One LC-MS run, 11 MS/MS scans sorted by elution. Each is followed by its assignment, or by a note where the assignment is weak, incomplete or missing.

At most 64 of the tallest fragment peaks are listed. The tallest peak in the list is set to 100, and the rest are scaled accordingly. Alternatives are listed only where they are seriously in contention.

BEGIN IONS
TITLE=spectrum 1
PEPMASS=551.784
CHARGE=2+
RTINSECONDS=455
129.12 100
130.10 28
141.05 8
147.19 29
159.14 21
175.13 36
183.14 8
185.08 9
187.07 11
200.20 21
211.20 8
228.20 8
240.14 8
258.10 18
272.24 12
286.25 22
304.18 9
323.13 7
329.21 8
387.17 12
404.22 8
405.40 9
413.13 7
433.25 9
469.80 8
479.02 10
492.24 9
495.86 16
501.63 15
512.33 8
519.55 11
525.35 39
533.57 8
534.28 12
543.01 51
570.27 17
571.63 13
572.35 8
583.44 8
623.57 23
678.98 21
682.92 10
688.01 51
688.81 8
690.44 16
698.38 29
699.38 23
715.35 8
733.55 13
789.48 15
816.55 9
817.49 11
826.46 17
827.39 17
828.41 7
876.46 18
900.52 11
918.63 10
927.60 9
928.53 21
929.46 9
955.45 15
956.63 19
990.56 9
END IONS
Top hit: [Formyl]-RVNNVTSER (prob. 65%)
Assigned peaks:
543.01,parent-H2O^2
175.13,y1
928.53,b8
918.63,y8
492.24,y4
304.18,y2
185.08,b1
929.46,b8 iso1
512.33,b4
583.44,a5

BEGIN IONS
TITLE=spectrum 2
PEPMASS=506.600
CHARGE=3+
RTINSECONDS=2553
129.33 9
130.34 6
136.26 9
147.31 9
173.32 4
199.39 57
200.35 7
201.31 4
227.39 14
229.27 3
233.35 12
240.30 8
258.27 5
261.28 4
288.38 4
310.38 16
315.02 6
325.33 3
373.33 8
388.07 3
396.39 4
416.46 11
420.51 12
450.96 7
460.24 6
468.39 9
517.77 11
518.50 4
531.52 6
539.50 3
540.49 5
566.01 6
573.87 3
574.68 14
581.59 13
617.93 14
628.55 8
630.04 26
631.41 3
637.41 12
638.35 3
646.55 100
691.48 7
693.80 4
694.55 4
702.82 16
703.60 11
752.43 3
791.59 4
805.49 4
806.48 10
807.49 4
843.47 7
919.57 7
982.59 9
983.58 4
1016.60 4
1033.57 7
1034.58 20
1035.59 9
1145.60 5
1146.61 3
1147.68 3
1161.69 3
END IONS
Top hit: LLGSIEIDHTQ[Deamidated]YK (prob. 70%)
Assigned peaks:
646.55,y11^2
199.39,a2
1034.58,y8
702.82,y12^2
310.38,y2
574.68,y9^2
617.93,y10^2
227.39,b2
637.41,y11-H2O^2
517.77,y8^2
136.26,Y immonium
147.31,y1
129.33,y1-H2O
1035.59,y8 iso1

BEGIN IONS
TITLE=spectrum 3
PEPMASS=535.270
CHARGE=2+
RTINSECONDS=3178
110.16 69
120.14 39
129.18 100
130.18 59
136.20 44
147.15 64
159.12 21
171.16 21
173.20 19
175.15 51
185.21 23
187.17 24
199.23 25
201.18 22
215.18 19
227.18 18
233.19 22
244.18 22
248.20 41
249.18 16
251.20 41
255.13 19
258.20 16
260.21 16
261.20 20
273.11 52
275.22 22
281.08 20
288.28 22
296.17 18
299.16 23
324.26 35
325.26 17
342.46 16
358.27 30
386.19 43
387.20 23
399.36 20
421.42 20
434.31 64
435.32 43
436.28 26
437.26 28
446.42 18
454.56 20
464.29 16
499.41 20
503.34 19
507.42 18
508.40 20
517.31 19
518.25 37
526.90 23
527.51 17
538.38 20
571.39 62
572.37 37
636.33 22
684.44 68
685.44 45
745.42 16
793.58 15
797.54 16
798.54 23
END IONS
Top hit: [Formyl]-DELLHWTK (prob. 85%)
Elemental formula: C49H72N12O15
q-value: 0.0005
Protein's organism: Homo sapiens
Assigned peaks:
129.18,y1-H2O
110.16,H immonium
684.44,y5
147.15,y1
434.31,y3
571.39,y4
273.11,b2
386.19,b3
248.20,y2
358.27,a3
636.33,b5
159.12,W immonium
499.41,b4
399.36,y6^2
255.13,b2-H2O
797.54,y6

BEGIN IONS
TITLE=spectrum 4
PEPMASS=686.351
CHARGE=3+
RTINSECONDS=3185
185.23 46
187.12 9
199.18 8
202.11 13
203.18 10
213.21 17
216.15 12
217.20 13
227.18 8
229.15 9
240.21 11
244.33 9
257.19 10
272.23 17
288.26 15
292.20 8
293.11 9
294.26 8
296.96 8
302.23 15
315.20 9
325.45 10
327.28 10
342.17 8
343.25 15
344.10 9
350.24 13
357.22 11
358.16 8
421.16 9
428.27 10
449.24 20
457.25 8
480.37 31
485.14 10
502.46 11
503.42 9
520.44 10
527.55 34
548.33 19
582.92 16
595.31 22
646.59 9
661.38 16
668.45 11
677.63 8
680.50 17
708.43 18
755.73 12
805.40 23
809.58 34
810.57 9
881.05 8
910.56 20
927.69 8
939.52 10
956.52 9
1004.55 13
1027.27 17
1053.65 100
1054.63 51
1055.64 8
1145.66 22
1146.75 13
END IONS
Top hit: [Formyl]-KYEVLSQQPFTLDHAPR (prob. 40%); alternatively K[Formyl]YEVLSQQPFTLDHAPR (prob. 25%)
These differ only in where the modification sits.
Assigned peaks (first sequence):
1053.65,y9
1054.63,y9 iso1
527.55,y9^2
809.58,y7
480.37,y4
595.31,y5
449.24,b3
548.33,b4
708.43,y6
680.50,parent-H2O^3
272.23,y2
661.38,b5
343.25,y3
302.23,b2-H2O
1004.55,b8
755.73,y13^2
939.52,y8-NH3
956.52,y8
810.57,y7 iso1
421.16,a3
292.20,a2

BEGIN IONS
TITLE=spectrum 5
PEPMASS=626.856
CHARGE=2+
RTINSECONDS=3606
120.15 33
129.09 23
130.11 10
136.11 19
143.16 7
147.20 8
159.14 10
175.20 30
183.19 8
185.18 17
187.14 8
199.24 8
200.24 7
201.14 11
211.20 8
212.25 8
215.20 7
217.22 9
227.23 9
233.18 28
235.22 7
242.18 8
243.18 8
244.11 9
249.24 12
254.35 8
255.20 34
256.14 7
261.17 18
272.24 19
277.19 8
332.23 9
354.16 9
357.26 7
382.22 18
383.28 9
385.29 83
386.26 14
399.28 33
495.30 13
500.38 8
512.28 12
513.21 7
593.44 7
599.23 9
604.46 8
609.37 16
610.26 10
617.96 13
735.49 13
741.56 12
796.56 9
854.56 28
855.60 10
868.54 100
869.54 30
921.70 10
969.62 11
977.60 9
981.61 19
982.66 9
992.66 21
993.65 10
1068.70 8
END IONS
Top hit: [Formyl]-RVDLIQDLPR (prob. 85%)
Elemental formula: C54H93N17O17
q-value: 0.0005
Protein's organism: Homo sapiens
Assigned peaks:
868.54,b7
385.29,y3
255.20,y2-NH3
399.28,b3
869.54,b7 iso1
175.20,y1
854.56,y7
981.61,b8
272.24,y2
382.22,b3-NH3
185.18,b1
386.26,y3 iso1
735.49,b6-H2O
495.30,b4-NH3
617.96,parent-H2O^2
512.28,b4
741.56,y6
969.62,y8
855.60,y7 iso1
982.66,b8 iso1
500.38,y4
1068.70,y9

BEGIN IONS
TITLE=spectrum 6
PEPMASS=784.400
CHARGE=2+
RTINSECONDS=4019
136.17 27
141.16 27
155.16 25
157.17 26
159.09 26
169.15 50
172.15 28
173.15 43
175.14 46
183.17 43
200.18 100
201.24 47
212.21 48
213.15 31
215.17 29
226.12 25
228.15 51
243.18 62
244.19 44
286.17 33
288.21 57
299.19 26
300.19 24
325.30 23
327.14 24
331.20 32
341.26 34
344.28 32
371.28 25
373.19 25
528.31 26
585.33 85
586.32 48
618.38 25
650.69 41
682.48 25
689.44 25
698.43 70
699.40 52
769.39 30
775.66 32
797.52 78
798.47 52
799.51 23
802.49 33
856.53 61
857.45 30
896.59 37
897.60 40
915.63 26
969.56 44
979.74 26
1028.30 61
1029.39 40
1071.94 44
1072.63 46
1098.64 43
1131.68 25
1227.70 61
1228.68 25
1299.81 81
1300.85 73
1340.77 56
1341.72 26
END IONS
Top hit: QVIEQ[Deamidated]LSSGFFSPK (prob. 95%)
Elemental formula: C72H110N16O23
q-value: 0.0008
Protein's organism: Homo sapiens
Assigned peaks:
200.18,a2
856.53,y8
1227.70,y11
1340.77,y12
228.15,b2
1072.63,b10-H2O
969.56,y9
1098.64,y10
341.26,b3
331.20,y3
775.66,parent-H2O^2
857.45,y8 iso1
769.39,y7
1341.72,y12 iso1
1228.68,y11 iso1
682.48,y6
799.51,b7

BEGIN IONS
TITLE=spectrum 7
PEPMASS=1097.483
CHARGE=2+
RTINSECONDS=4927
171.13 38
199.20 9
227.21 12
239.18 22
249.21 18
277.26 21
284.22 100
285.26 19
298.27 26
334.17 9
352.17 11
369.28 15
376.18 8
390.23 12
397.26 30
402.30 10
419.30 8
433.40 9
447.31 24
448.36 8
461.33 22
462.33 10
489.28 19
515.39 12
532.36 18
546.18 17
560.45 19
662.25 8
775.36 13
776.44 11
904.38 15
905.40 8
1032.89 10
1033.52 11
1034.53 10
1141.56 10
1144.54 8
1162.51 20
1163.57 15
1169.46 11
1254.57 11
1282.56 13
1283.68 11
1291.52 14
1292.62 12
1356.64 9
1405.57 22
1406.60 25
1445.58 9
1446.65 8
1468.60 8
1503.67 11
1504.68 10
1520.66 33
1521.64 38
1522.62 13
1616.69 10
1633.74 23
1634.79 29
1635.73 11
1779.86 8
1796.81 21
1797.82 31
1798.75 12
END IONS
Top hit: VALLYLDN[Deamidated]EEEENDGHWF (prob. 80%); alternatively VALLYLDNEEEENDGHWF as its M+1 isotope (prob. 5%)
The extra dalton could be deamidation or an isotope peak.
Protein's organism: Homo sapiens
Assigned peaks (first sequence):
284.22,b3
171.13,b2
1521.64,y12
1797.82,y14
397.26,b4
1634.79,y13
1406.60,y11
1162.51,y9
560.45,b5
489.28,y3
532.36,a5
546.18,y4
369.28,a4
1163.57,y9 iso1
904.38,y7
1291.52,y10
775.36,y6
1522.62,y12 iso1
1292.62,y10 iso1
1798.75,y14 iso1
352.17,y2
1635.73,y13 iso1
1033.52,y8
1503.67,y12-H2O
1616.69,y13-H2O
1504.68,y12-H2O iso1
334.17,y2-H2O
1144.54,b10-NH3 or y9-H2O
905.40,y7 iso1

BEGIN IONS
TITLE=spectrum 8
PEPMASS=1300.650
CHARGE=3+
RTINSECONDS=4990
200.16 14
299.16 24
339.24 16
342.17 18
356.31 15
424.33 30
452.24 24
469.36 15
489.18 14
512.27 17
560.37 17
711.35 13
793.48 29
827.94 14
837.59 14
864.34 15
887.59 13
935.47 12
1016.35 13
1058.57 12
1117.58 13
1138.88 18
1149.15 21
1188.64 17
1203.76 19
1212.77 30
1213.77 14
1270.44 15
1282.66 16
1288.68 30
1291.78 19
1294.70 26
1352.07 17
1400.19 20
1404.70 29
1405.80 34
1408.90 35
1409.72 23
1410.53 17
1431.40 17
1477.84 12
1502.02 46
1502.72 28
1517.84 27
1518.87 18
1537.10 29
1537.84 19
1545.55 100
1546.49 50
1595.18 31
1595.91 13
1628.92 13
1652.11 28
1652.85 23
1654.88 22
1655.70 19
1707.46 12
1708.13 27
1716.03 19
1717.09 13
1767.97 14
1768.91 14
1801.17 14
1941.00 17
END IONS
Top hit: unidentified

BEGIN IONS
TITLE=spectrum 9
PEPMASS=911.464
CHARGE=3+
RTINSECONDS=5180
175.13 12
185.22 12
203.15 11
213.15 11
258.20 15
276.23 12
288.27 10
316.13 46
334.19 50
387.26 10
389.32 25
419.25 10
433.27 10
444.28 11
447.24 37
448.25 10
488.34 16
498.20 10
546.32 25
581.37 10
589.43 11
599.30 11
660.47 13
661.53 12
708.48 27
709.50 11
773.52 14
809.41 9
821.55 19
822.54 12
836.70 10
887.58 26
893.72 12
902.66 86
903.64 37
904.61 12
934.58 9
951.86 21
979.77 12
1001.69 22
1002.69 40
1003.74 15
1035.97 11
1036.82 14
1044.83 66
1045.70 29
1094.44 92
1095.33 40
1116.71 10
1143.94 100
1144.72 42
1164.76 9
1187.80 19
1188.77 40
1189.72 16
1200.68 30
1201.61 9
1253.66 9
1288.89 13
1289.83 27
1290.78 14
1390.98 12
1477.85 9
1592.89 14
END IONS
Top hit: DSMIVVWERPASDGGSE[Dehydrated]ILGYVLEK (prob. 35%); alternatively DSMIVVWERPASD[Dehydrated]GGSEILGYVLEK (prob. 25%); alternatively DSMIVVWERPASDGGS[Dehydrated]EILGYVLEK (prob. 15%); alternatively DSMIVVWERPAS[Dehydrated]DGGSEILGYVLEK (prob. 10%)
These differ only in where the modification sits.
Protein's organism: Homo sapiens
Assigned peaks (first sequence):
1143.94,y21^2
1094.44,y20^2
1044.83,y19^2
334.19,b3
316.13,b3-H2O
447.24,b4
1045.70,y9
708.48,y6
546.32,b5
389.32,y3
951.86,y18^2
821.55,y7
488.34,y4
1189.72,y11
258.20,y2-H2O
175.13,a2
822.54,y7 iso1
185.22,b2-H2O
276.23,y2
203.15,b2
709.50,y6 iso1
419.25,a4
1116.71,b9
448.25,b4 iso1
934.58,y8
809.41,y16^2

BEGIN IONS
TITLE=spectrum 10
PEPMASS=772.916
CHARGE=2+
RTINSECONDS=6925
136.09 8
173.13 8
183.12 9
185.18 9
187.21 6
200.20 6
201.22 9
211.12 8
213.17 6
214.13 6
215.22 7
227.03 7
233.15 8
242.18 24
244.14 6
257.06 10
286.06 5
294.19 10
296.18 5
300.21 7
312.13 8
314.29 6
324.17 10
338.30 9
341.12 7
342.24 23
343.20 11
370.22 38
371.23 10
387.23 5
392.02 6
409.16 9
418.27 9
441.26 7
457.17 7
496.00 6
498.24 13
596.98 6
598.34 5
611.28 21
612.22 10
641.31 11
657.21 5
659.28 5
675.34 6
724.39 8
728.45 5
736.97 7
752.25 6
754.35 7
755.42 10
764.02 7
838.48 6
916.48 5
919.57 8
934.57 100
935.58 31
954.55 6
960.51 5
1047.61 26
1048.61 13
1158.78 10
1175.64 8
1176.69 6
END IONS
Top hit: [Formyl]-LDIQLPIISDDFK (prob. 90%)
Elemental formula: C71H113N15O23
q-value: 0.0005
Protein's organism: Homo sapiens
Assigned peaks:
934.57,y8 or b8
370.22,b3
1047.61,y9
342.24,a3
611.28,y5 or b5
1048.61,y9 iso1
498.24,b4
294.19,y2
371.23,b3 iso1
257.06,b2
409.16,y3
724.39,y6
1175.64,y10
764.02,parent-H2O^2
1176.69,y10 iso1

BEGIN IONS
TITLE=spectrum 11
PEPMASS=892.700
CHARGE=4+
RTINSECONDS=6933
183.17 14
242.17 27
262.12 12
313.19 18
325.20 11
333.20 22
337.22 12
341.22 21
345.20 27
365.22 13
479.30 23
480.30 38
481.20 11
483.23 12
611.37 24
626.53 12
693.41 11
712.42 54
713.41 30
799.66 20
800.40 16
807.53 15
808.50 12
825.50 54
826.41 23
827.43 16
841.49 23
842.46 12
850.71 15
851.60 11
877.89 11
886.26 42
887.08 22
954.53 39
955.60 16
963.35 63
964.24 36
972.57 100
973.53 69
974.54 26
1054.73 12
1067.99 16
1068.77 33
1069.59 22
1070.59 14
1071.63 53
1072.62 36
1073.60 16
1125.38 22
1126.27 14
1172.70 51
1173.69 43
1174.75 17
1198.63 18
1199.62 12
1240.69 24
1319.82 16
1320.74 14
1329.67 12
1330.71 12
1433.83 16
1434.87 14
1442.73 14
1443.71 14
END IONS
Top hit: [Formyl]-VNVKNEEIDEMIKEAPGPINFTVFLTMFGEK (prob. 60%)
Assigned peaks:
972.57,y8
973.53,y8 iso1
963.35,b17^2
825.50,y7
712.42,y6 or b6
1071.63,y9
1172.70,y10
1173.69,y10 iso1
886.26,b15^2
954.53,b8
480.30,y4
1072.62,y9 iso1
242.17,b2
611.37,y5
841.49,b7
826.41,y7 iso1
1125.38,b20^2
333.20,y3
341.22,b3
799.66,b21^3
313.19,a3
1198.63,b10 or b21^2
1433.83,y12
955.60,b8 iso1
1067.99,b19^2
1319.82,y11
807.53,y7-H2O
1442.73,b12
1320.74,y11 iso1
1443.71,b12 iso1
1434.87,y12 iso1
1329.67,b11
1330.71,b11 iso1
842.46,b7 iso1
481.20,y4 iso1

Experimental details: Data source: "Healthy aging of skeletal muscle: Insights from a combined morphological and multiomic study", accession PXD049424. Sampled organism(s): Homo sapiens. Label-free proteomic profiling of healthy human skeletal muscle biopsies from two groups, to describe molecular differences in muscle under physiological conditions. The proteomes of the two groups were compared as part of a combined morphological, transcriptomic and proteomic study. Conditions of this sample: material: skeletal muscle biopsy; clinical group: healthy (no neuromuscular disorder); extract: whole tissue protein lysate, tryptic digest. The protein sample was treated with trypsin for digestion. These are HCD spectra acquired on Orbitrap Fusion Lumos. The fragment scans are low resolution (about ±0.5 m/z).